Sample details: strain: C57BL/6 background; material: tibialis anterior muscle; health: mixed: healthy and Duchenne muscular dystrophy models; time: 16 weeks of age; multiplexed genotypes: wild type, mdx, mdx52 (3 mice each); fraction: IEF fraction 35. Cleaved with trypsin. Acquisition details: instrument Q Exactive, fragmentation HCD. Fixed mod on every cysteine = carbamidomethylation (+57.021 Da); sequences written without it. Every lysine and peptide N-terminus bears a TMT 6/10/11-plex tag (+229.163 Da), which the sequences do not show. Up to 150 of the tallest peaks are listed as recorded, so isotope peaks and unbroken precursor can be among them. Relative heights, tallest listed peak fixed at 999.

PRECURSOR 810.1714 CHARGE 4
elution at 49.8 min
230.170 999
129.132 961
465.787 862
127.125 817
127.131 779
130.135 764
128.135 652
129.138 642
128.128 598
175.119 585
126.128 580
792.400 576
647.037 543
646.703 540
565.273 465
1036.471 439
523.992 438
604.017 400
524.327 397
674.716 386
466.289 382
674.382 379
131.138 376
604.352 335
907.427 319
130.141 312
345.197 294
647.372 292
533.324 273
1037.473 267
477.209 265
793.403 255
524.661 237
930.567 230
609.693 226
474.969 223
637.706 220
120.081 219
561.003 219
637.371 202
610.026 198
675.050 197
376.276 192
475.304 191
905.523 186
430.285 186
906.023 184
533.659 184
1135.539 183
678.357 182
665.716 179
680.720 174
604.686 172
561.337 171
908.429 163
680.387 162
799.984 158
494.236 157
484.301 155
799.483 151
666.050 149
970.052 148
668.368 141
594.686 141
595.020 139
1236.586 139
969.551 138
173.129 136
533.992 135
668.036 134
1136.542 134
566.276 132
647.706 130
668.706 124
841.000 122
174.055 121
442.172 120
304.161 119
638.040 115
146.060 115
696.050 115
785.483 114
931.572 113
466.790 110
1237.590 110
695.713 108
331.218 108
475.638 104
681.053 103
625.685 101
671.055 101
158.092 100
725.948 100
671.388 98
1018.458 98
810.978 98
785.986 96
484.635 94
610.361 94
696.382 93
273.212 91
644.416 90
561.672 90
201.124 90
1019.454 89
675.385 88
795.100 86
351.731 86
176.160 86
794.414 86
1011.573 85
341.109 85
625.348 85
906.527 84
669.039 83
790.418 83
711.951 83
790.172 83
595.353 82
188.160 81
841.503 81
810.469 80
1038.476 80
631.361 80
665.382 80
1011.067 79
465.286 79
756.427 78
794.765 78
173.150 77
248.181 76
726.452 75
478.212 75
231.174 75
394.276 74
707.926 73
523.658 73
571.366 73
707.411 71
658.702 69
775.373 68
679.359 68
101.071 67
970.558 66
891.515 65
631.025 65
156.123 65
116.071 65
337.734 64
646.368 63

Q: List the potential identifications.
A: {"DKLDKYFM[Oxidation]EQTVEDNLAW[Trp->Kynurenin]ER": 0.90}

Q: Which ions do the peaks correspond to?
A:
- y(1), 175.12
- y(2), 304.16
- y(3), 494.24
- y(4), 565.27
- y(5), 678.36
- y(6), 792.40
- y(7), 907.43
- y(8), 1036.47
- y(9), 1135.54
- y(10), 1236.59
- b(1), 345.20
- b(2)++, 351.73
- b(4), 930.57
- b(4)++, 465.79
- b(5)++, 644.42
- b(6)++, 725.95
- b(6)+++, 484.30
- b(7)++, 799.48
- b(7)+++, 533.32
- b(9)+++, 625.35
- b(10)+++, 668.04
- y(1)-NH3, 158.09
- y(3)-NH3, 477.21
- y(6)-NH3, 775.37
- y(8)-H2O, 1018.46
- internal TV-CO, 173.13
- internal TV, 201.12
- immonium Q, 101.07
- immonium F, 120.08
- intact tag, 230.17
- reporter, 126.13
- reporter, 127.13
- reporter, 127.13
- reporter, 128.13
- reporter, 128.14
- reporter, 129.13
- reporter, 129.14
- reporter, 130.14
- reporter, 130.14
- reporter, 131.14
- intact tag 13C, 231.17
- b(4)++ 13C, 466.29
- b(4)++ 13C2, 466.79
- y(3)-NH3 13C, 478.21
- b(6)+++ 13C, 484.64
- b(7)+++ 13C, 533.66
- b(7)+++ 13C2, 533.99
- y(4) 13C, 566.28
- b(9)+++ 13C, 625.69
- b(10)+++ 13C, 668.37
- b(10)+++ 13C2, 668.71
- b(10)+++ 13C3, 669.04
- y(5) 13C, 679.36
- b(6)++ 13C, 726.45
- y(6) 13C, 793.40
- b(7)++ 13C, 799.98
- y(7) 13C, 908.43
- b(4) 13C, 931.57
- y(8)-H2O 13C, 1019.45
- y(8) 13C, 1037.47
- y(8) 13C2, 1038.48
- y(9) 13C, 1136.54
- y(10) 13C, 1237.59

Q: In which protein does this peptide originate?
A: Myomesin 2 (Myom2, Q14BI5), residues 124 to 143.

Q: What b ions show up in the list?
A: b1, b2, b4, b5, b6, b7, b9 and b10.